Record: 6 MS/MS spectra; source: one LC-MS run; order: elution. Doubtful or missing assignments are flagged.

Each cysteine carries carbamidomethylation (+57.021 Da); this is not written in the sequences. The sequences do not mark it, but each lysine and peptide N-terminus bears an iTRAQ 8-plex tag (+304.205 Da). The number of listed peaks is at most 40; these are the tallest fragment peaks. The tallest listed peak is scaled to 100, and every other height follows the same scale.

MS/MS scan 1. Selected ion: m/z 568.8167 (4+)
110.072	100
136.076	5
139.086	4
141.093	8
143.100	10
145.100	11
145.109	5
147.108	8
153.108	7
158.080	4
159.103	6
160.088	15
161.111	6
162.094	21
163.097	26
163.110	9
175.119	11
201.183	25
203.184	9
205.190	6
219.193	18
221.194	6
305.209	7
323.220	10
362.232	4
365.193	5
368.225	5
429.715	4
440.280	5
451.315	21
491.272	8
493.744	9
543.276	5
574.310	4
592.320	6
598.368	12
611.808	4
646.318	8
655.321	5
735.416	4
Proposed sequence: GETHEQVHSILHFK isolated at M+2
Reliability: very strong
Peak annotations: imm. H 110.07; y1+ 451.32; b6++ 493.74; b2+ 491.27; b9-H2O++ 646.32; whole tag 305.21; b3+ 592.32; b4++ 365.19; b7++ 543.28; y3++ 368.23; b9++ 655.32; b3-H2O+ 574.31; b5++ 429.72; b1+ 362.23; b8++ 611.81

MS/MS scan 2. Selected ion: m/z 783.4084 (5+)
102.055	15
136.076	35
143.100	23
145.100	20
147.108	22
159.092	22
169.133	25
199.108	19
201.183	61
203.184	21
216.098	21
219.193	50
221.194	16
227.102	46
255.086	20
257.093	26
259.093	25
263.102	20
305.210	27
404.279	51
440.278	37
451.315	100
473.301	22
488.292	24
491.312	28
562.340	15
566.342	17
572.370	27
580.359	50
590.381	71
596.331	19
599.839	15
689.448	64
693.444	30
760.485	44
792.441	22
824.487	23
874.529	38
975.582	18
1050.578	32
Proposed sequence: VSVVANTPSGPVEAFDFDEYQPEMLEKFR isolated at M+3
Reliability: strong
Peak annotations: b3+ 590.38; b4+ 689.45; b1+ 404.28; b5+ 760.49; b6+ 874.53; imm. Y 136.08; b2+ 491.31; whole tag 305.21; b3-H2O+ 572.37; b2-H2O+ 473.30; b7+ 975.58; imm. E 102.06

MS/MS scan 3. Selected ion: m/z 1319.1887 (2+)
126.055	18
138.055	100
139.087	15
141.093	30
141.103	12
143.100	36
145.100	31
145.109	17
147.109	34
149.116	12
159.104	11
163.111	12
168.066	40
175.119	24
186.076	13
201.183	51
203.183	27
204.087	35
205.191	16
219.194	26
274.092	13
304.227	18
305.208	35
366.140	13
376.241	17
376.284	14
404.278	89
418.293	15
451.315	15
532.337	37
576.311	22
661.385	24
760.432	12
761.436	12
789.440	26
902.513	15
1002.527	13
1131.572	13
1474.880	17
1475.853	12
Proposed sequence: VQEQLSSLWEENQALATQTR isolated at M+2
Reliability: very strong
Peak annotations: b1+ 404.28; b2+ 532.34; b4+ 789.44; y1+ 175.12; b3+ 661.39; y5+ 576.31; b5+ 902.51; a1+ 376.28; y10+ 1131.57; y9+ 1002.53; y7+ 13C 761.44; y7+ 760.43

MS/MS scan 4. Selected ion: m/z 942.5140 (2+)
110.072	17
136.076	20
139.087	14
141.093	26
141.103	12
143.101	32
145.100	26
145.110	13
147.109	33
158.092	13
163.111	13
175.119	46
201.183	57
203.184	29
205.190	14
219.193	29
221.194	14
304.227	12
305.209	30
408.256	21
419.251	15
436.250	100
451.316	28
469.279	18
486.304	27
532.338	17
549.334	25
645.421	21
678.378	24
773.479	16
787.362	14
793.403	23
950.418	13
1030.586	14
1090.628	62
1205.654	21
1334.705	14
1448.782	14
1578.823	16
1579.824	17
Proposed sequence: MIEN(+0.98)GSLSFLPTLR isolated at M+1
Reliability: weak
Peak annotations: b1+ 436.25; y10+ 1090.63; y1+ 175.12; y4+ 486.30; b2+ 549.33; b3+ 678.38; b4+ 793.40; a1+ 408.26; y11+ 1205.65; y4-NH3+ 469.28; b12-NH3+ 13C 1579.82; b12-NH3+ 1578.82; y12+ 1334.71; y1-NH3+ 158.09

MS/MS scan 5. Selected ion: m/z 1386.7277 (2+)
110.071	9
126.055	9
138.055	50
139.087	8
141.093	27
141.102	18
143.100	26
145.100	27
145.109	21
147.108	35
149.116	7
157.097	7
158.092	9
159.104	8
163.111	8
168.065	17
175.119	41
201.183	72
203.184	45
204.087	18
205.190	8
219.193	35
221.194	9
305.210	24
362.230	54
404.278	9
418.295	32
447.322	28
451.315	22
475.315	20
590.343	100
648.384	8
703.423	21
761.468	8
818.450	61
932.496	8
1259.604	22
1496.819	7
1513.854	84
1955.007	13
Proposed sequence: GLDLN(+0.98)GGPDDPLQQTGQLFGGLVR
Reliability: strong
Peak annotations: b3+ 590.34; y14+ 1513.85; b5+ 818.45; b1+ 362.23; y1+ 175.12; a2+ 447.32; whole tag 305.21; b10+ 1259.60; b4+ 703.42; b2+ 475.32; y19+ 1955.01; y1-NH3+ 158.09; b7+ 932.50; y6+ 648.38; y7+ 761.47; y14-NH3+ 1496.82

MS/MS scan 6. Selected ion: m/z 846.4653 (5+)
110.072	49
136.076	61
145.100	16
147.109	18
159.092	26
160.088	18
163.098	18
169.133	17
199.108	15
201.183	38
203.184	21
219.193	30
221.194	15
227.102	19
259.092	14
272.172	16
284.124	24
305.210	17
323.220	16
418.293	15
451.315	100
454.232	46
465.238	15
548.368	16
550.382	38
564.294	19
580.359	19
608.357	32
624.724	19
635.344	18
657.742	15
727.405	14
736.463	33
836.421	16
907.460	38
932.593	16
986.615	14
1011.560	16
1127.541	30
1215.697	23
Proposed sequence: CVASNAYGVAQSVVNLSVHGPPTVSVLPEGPVWVK isolated at M+2
Reliability: strong
Peak annotations: y1+ 451.32; imm. Y 136.08; imm. H 110.07; b6+ 907.46; y2+ 550.38; y3+ 736.46; y8++ 608.36; b8+ 1127.54; imm. W 159.09; int PEG 284.12; y8+ 1215.70; int PE 227.10; b3+ 635.34; whole tag 305.21; b5+ 836.42; y5+ 932.59; int PT 199.11; b1+ 465.24

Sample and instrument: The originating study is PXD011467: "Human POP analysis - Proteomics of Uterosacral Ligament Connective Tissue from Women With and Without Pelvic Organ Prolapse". Material from Homo sapiens was analysed. Tissue ground in liquid nitrogen, extracted in SDS/DTT/Tris buffer at 95 °C with sonication, tryptic digestion, iTRAQ labelling, LC-MS/MS on a Q Exactive. The proteins were cleaved with trypsin. The experiment used Q Exactive as its mass spectrometer.